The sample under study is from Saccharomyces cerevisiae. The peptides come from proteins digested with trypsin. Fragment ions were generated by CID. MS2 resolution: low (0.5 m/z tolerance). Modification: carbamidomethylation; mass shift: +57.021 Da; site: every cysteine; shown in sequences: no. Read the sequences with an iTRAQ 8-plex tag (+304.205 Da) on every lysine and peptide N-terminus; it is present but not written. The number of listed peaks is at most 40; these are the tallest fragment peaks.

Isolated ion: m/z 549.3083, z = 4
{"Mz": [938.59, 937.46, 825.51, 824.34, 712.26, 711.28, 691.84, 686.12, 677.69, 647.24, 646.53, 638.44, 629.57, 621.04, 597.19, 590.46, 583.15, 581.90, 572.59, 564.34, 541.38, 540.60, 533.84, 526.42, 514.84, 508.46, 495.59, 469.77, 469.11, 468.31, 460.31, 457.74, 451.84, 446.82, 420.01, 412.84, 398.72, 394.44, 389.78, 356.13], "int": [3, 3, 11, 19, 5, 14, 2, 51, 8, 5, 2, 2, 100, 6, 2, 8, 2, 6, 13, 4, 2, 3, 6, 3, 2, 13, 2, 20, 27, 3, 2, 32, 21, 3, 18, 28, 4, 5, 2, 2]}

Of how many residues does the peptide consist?
13 residues.

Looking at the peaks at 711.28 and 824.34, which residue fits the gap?
The gap comes to 113.06. The residue that fits is leucine or isoleucine (L/I), residue mass 113.08.

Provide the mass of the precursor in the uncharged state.
2193.204 Da = 4 × (m/z − 1.00728).

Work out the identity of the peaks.
y6++ 508.46
y7++ +Q 572.59
y8++ +N 629.57
y8+++ 420.01
y9++ +I 686.12
y9+++ 457.74
b1 +Y 468.31
b2 +E 597.19
b3 +N 711.28
b4 +I 824.34
b4++ 412.84
b5 +I 937.46
b5++ 469.11
b6++ +N 526.42
b7++ +Q 590.46
y5++ or y9-H2O+++ 451.84
b3 M+1 712.26
b4 M+1 825.51

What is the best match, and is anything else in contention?
YENIINQIDAQHK - very high

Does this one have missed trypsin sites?
None present.

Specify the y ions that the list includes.
y6, y7, y8 and y9.

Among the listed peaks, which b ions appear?
b1, b2, b3, b4, b5, b6 and b7.

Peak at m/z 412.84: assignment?
What appears at m/z 412.84 is b4++, namely the first 4 residues (YENI), charge 2+.